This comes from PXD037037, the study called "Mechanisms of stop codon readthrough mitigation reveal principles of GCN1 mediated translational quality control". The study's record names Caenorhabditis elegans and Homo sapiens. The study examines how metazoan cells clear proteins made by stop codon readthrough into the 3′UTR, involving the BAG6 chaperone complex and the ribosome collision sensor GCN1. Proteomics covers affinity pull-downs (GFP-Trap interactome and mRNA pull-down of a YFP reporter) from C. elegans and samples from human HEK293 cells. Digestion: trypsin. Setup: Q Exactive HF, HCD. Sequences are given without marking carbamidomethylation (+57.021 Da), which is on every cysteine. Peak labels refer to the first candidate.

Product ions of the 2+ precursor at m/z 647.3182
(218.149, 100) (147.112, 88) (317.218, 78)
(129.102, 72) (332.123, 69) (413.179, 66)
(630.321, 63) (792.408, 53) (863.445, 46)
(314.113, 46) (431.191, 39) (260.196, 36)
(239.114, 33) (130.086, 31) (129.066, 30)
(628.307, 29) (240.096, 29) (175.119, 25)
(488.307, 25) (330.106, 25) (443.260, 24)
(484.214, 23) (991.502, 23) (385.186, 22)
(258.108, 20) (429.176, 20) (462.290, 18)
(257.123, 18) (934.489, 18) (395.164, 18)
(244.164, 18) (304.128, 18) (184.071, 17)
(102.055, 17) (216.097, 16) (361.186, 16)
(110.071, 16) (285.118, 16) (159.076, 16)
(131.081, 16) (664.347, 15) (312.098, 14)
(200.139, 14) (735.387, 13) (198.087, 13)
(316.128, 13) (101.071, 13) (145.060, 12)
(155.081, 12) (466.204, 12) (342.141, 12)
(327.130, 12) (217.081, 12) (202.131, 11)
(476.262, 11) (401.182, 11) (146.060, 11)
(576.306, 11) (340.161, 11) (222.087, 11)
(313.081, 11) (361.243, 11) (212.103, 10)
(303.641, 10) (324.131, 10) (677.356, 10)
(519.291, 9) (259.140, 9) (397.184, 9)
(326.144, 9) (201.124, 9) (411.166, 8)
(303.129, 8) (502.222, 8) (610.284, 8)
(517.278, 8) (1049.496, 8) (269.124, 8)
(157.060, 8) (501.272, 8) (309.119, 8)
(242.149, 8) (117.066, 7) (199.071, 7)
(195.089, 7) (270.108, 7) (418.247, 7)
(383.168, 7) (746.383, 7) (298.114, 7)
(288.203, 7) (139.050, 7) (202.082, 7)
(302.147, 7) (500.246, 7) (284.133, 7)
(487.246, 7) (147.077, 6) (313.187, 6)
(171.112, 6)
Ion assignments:
a2+: 117.066
y1-H2O+: 129.102
y1-NH3+: 130.086
b2+: 145.060
y1+: 147.112
b3-H2O+: 184.071
int. GTG-H2O: 198.087
b3+: 202.082
int. GTG: 216.097
int. GAAG: 257.123
y2+: 260.196
b4-H2O+: 285.118
b4+: 303.129
b5-H2O+: 342.141
y3+: 361.243
b6-H2O+: 413.179
b6+: 431.191
y4+: 462.290
b7-H2O+: 484.214
y11-H2O++: 487.246
b7+: 502.222
y6+: 664.347
y7+: 735.387
y8+: 792.408
y9+: 863.445
y10+: 934.489
y11+: 991.502
Top candidate: GSGTGAAGASDTTIK
Match probability: 0.99
Other contenders: none in contention
Chemical formula: C51H88N16O23
Mass error: +0.8 ppm
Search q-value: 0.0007
Observed mass: 1292.622 Da